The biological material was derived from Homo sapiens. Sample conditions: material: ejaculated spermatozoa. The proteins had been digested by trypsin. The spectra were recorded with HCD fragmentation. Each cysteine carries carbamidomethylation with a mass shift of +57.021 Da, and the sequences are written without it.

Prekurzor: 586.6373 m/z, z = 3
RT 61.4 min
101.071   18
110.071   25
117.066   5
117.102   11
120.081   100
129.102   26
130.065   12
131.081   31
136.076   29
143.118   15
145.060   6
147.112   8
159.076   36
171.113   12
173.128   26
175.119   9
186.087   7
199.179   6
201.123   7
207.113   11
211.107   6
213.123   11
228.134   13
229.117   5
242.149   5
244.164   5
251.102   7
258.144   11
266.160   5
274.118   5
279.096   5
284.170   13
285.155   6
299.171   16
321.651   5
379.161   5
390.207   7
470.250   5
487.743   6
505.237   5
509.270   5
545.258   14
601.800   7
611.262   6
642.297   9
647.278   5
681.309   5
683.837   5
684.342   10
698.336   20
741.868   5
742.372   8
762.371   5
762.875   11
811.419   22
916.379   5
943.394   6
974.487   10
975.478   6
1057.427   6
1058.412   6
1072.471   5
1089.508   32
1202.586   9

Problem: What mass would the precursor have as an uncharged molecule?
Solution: Evaluating 3 × (m/z − 1.00728) gives 1756.890 Da.

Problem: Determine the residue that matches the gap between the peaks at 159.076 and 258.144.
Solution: With a residue mass of 99.068, valine (V) matches the gap of 99.068.

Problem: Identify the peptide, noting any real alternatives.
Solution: {"SAVQGLLN(+0.98)YINNWHK": 0.99}

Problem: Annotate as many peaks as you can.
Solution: [(147.112, "y1"), (284.170, "y2"), (470.250, "y3"), (698.336, "y5"), (811.419, "y6"), (974.487, "y7"), (487.743, "y7^2"), (1089.508, "y8"), (545.258, "y8^2"), (1202.586, "y9"), (601.800, "y9^2"), (159.076, "b2"), (258.144, "b3"), (129.102, "y1-H2O"), (266.160, "y2-H2O"), (681.309, "y5-NH3"), (742.372, "y12-NH3^2"), (131.081, "a2"), (285.155, "internal VQG"), (299.171, "internal AVQ"), (505.237, "internal YINN"), (101.071, "Q immonium"), (110.071, "H immonium"), (136.076, "Y immonium")]